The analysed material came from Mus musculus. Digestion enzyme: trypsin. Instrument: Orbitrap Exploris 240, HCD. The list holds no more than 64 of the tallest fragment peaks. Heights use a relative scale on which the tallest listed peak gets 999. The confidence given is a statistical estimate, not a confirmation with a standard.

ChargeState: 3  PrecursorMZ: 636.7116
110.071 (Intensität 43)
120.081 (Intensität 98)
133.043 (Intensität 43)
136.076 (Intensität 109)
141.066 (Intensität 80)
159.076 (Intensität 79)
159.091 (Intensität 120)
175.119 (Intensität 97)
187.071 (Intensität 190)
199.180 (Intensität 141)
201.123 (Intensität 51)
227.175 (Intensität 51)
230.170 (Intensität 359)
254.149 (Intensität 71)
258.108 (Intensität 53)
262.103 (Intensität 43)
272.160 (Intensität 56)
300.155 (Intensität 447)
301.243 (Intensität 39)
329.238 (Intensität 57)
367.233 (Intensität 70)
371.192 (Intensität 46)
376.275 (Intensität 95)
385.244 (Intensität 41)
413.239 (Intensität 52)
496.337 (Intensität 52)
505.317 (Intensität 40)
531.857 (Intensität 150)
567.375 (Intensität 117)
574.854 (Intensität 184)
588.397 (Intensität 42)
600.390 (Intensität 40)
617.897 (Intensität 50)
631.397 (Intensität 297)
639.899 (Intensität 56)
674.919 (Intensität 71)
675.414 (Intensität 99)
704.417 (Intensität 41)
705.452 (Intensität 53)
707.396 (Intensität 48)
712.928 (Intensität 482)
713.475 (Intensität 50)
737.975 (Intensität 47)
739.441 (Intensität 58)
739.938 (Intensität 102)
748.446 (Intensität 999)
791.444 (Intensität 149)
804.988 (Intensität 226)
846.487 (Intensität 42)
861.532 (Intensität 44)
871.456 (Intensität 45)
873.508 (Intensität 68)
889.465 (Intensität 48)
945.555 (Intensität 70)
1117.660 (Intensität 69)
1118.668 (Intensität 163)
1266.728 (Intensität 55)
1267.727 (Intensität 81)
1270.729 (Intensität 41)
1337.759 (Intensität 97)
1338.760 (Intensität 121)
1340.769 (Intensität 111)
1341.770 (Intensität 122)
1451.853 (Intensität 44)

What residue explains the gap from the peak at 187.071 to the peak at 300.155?
The difference is 113.084, which corresponds to leucine or isoleucine (L/I), residue mass 113.084.

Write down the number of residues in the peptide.
Residues: 13.

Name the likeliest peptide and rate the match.
1. ADLIAYLK(+229.16)K(+229.16)ATNE [99%]

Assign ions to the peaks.
* 136.08 = immonium Y
* 159.08 = a2
* 187.07 = b2
* 199.18 = int(LI-28)
* 227.18 = int(LI)
* 230.17 = intact tag
* 262.10 = y2
* 272.16 = a3
* 300.16 = b3
* 385.24 = a4
* 413.24 = b4
* 574.85 = y6^2
* 631.40 = y7^2
* 704.42 = y8-17^2
* 705.45 = int(AYLK(+229.16))
* 712.93 = y8^2
* 737.98 = b9^2
* 739.44 = y9-18^2
* 739.94 = y9-17^2
* 748.45 = y9^2
* 791.44 = y5
* 804.99 = y10^2
* 861.53 = y11^2

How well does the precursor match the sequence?
Since the calculated m/z is 636.7117, the error works out to -0.2 ppm.

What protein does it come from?
Cytochrome c, somatic (Cycs, P62897), residues 93 to 105.